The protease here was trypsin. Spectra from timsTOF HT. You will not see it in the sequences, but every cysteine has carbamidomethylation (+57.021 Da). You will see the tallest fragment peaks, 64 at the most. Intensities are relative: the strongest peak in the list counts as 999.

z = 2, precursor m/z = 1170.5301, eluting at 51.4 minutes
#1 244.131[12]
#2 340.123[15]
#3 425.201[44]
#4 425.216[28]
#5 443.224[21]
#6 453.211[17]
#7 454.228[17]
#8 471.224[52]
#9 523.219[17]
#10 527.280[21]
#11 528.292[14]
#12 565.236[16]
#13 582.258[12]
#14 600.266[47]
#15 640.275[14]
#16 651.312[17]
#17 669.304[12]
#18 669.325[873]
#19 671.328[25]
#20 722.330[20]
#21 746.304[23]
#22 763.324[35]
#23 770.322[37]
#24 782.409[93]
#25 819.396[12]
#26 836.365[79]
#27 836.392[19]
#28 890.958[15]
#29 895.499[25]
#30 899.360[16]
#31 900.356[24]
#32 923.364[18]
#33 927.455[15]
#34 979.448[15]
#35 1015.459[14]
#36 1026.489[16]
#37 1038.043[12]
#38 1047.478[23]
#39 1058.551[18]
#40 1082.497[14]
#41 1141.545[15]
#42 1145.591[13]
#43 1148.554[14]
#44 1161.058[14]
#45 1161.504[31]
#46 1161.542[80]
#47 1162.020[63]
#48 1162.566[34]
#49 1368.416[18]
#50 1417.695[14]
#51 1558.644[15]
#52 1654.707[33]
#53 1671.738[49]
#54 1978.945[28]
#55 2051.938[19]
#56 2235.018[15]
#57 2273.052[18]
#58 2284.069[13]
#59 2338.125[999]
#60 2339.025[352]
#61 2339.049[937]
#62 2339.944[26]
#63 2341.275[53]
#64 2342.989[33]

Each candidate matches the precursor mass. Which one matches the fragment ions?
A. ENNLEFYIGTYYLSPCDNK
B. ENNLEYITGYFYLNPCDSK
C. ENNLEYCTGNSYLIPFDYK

Best fit: C

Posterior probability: 0.99
Matched peaks: 425.201 is y3, 669.325 is y5, 782.409 is y6, 895.499 is y7, 1058.551 is y8, 1145.591 is y9, 1417.695 is y12, 471.224 is b4, 600.266 is b5, 763.324 is b6, 923.364 is b7, 1558.644 is b13, 1671.738 is b14, 651.312 is y5-H2O, 340.123 is b3-H2O, 453.211 is b4-H2O, 582.258 is b5-H2O, 746.304 is b6-NH3, 1654.707 is b14-NH3, 443.224 is a4, 1161.504 is prec-H2O++, 1162.020 is prec-NH3++, 523.219 is PFDY internal